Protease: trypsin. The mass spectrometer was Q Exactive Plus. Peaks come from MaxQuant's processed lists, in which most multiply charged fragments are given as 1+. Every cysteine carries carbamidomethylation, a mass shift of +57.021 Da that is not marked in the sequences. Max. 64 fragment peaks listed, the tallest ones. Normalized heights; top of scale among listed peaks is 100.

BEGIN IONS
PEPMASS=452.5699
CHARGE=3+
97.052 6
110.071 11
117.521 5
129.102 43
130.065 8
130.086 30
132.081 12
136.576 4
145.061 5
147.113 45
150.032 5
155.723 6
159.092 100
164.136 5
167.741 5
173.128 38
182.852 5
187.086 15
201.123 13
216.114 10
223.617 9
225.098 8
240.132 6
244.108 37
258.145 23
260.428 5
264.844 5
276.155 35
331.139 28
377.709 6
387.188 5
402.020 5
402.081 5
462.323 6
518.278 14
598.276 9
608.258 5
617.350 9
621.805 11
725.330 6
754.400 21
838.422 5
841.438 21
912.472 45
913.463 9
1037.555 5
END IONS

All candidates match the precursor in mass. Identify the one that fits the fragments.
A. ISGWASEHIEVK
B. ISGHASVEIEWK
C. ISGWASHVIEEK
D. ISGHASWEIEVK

C. Count of matched b and y ions: 8 for A, 4 for B, 12 for C and 5 for D.

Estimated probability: 0.99
Annotated peaks: imm(H) 110.071 | y1-H2O+ 129.102 | y1-NH3+ 130.086 | internal SG 145.061 | y1+ 147.113 | imm(W) 159.092 | a2+ 173.128 | b2+ 201.123 | internal GW-CO 216.114 | internal SH 225.098 | b3-H2O+ 240.132 | internal GW 244.108 | b3+ 258.145 | y2+ 276.155 | internal SGW 331.139 | y6++ 377.709 | y3-H2O+ 387.188 | y4+ 518.278 | y5+ 617.350 | y11++ 621.805 | y6+ 754.400 | b8+ 838.422 | y7+ 841.438 | y8+ 912.472